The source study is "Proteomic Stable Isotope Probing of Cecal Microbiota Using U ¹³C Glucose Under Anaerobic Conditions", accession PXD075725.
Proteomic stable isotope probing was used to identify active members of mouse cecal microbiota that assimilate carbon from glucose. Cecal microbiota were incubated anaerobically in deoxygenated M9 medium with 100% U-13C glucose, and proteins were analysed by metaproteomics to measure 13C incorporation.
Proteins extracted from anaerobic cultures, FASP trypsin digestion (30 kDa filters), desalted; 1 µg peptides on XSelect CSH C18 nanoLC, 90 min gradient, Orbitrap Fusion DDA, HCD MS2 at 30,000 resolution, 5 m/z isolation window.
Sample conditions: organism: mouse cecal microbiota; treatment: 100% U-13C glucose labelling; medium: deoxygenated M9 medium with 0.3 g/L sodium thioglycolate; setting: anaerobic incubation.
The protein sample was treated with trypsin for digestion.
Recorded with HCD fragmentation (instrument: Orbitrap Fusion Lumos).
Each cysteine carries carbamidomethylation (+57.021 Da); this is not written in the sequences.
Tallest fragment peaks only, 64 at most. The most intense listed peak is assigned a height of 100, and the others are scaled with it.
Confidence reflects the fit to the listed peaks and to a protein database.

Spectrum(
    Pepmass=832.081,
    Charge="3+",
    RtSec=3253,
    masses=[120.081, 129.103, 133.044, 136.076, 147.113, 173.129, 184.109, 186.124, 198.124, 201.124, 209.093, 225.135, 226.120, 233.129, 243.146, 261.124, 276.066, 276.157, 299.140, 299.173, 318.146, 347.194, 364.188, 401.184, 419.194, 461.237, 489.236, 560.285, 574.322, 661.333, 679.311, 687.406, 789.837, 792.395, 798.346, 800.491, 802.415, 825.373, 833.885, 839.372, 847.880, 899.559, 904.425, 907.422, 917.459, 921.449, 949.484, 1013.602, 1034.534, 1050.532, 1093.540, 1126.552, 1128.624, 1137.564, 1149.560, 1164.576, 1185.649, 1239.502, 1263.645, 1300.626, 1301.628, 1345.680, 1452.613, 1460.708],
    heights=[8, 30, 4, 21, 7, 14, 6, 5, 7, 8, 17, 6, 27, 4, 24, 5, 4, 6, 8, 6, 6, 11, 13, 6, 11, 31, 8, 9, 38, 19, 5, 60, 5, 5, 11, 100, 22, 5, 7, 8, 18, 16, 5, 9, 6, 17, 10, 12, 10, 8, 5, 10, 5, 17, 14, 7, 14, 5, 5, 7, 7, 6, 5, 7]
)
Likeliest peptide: NKPGYTPYLDCGDNVIIINAEK [99%]
Modifications: only the fixed ones
Elemental formula: C110H172N28O36S
Intensity explained: 74%
Bonds covered: 17 of 21
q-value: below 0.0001
Peaks accounted for: 147.113 [y1], 276.157 [y2], 347.194 [y3], 461.237 [y4], 574.322 [y5], 687.406 [y6], 800.491 [y7], 899.559 [y8], 1013.602 [y9], 1128.624 [y10], 1185.649 [y11], 1345.680 [y12], 1460.708 [y13], 917.459 [y16^2+], 1126.552 [y20^2+], 243.146 [b2], 560.285 [b5], 661.333 [b6], 921.449 [b8], 1034.534 [b9], 1149.560 [b10], 798.346 [b14^2+], 847.880 [b15^2+], 904.425 [b16^2+], 129.103 [y1-18], 225.135 [b2-18], 226.120 [b2-17], 789.837 [b14-17^2+], 839.372 [b15-17^2+], 233.129 [internal-PY-28], 261.124 [internal-PY], 276.066 [internal-DC], 299.173 [internal-INA], 318.146 [internal-PGY], 419.194 [internal-PGYT], 489.236 [internal-PYLD], 679.311 [internal-PGYTPY], 133.044 [C(cam) immonium], 136.076 [Y immonium]